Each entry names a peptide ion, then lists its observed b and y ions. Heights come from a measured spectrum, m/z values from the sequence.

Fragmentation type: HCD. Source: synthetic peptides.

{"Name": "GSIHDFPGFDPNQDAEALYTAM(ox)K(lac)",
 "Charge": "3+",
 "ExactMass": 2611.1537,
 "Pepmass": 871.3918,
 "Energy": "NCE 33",
 "ms2": [[110.071, 22.9, "y_1(2+)"], [258.145, 14.0, "b_3"], [395.204, 22.8, "b_4"], [406.190, 11.4, "b_8(2+)"], [443.223, 7.7, "y_7(2+)"], [510.231, 55.4, "b_5"], [543.263, 5.1, "y_9(2+)"], [657.299, 90.7, "b_6"], [706.815, 5.2, "b_13(2+)"], [770.353, 14.5, "y_13(2+)"], [799.847, 10.1, "b_15(2+)"], [811.373, 24.6, "b_8"], [958.442, 25.1, "b_9"], [1014.481, 28.6, "y_8"], [1073.469, 100.0, "b_10"], [1085.518, 20.9, "y_9"], [1088.484, 10.4, "b_20(2+)"], [1200.545, 20.0, "y_10"], [1284.564, 6.6, "b_12"], [1328.604, 24.9, "y_11"]]}

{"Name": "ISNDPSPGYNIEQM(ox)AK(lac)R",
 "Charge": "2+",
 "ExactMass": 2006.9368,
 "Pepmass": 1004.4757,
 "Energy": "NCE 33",
 "ms2": [[175.119, 28.0, "y_1"], [201.123, 22.8, "b_2"], [315.166, 45.5, "b_3"], [375.235, 13.5, "y_2"], [430.193, 47.6, "b_4"], [446.272, 15.4, "y_3"], [527.246, 6.8, "b_5"], [593.308, 13.7, "y_4"], [614.278, 15.1, "b_6"], [697.840, 100.0, "y_11(2+)"], [721.366, 22.9, "y_5"], [741.356, 9.3, "y_12(2+)"], [789.883, 28.7, "y_13(2+)"], [850.409, 45.2, "y_6"], [963.493, 23.5, "y_7"], [1045.458, 3.4, "b_10"], [1077.536, 45.5, "y_8"], [1240.599, 16.4, "y_9"], [1297.620, 19.2, "y_10"], [1394.673, 93.9, "y_11"], [1481.705, 18.8, "y_12"], [1578.758, 37.9, "y_13"]]}

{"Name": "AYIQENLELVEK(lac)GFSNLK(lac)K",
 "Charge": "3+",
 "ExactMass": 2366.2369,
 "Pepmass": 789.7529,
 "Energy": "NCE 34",
 "ms2": [[147.113, 33.9, "y_1"], [235.108, 36.3, "b_2"], [347.229, 52.6, "y_2"], [348.192, 6.2, "b_3"], [460.313, 20.8, "y_3"], [476.250, 2.7, "b_4"], [533.301, 8.7, "y_8(2+)"], [574.356, 16.6, "y_4"], [605.293, 6.4, "b_5"], [661.388, 42.2, "y_5"], [719.336, 5.2, "b_6"], [808.456, 23.1, "y_6"], [832.420, 13.7, "b_7"], [865.478, 100.0, "y_7"], [961.463, 24.8, "b_8"], [1065.594, 34.2, "y_8"], [1074.547, 11.9, "b_9"], [1194.636, 38.8, "y_9"], [1293.705, 11.4, "y_10"], [1406.789, 9.9, "y_11"]]}

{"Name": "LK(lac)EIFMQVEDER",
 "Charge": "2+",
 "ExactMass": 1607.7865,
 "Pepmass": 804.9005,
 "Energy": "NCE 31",
 "ms2": [[175.119, 45.6, "y_1"], [304.162, 32.1, "y_2"], [314.207, 77.5, "b_2"], [419.188, 5.9, "y_3"], [443.250, 95.8, "b_3"], [527.237, 3.4, "y_8(2+)"], [548.231, 6.2, "y_4"], [556.334, 19.5, "b_4"], [647.299, 11.9, "y_5"], [648.300, 8.6, "y_10(2+)"], [703.403, 0.8, "b_5"], [748.359, 2.1, "y_11(2+)"], [775.358, 21.8, "y_6"], [834.443, 1.3, "b_6"], [906.399, 39.9, "y_7"], [1053.467, 93.6, "y_8"], [1166.551, 55.1, "y_9"], [1295.594, 100.0, "y_10"]]}

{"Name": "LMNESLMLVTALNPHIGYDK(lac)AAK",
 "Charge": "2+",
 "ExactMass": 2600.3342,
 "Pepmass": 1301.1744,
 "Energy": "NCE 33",
 "ms2": [[245.132, 21.4, "b_2"], [575.249, 24.3, "b_5"], [688.333, 20.8, "b_6"], [824.415, 89.5, "y_7"], [937.499, 39.9, "y_8"], [1074.558, 25.0, "y_9"], [1171.611, 100.0, "y_10"], [1570.822, 31.0, "y_14"], [1669.891, 47.0, "y_15"]]}

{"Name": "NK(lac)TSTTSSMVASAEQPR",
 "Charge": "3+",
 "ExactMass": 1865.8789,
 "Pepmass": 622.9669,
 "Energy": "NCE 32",
 "ms2": [[175.119, 49.4, "y_1"], [272.172, 38.5, "y_2"], [315.166, 71.5, "b_2"], [344.175, 16.4, "y_6(2+)"], [353.174, 6.5, "b_6(2+)"], [379.693, 8.1, "y_7(2+)"], [400.230, 19.9, "y_3"], [416.214, 7.9, "b_3"], [429.227, 8.4, "y_8(2+)"], [440.206, 6.6, "b_8(2+)"], [503.246, 2.5, "b_4"], [529.273, 33.8, "y_4"], [555.261, 2.9, "b_10(2+)"], [600.310, 19.8, "y_5"], [604.294, 4.4, "b_5"], [687.342, 100.0, "y_6"], [705.341, 1.2, "b_6"], [758.379, 96.4, "y_7"], [792.373, 13.8, "b_7"], [857.448, 27.3, "y_8"], [879.405, 22.8, "b_8"], [988.488, 4.8, "y_9"], [1010.446, 9.1, "b_9"]]}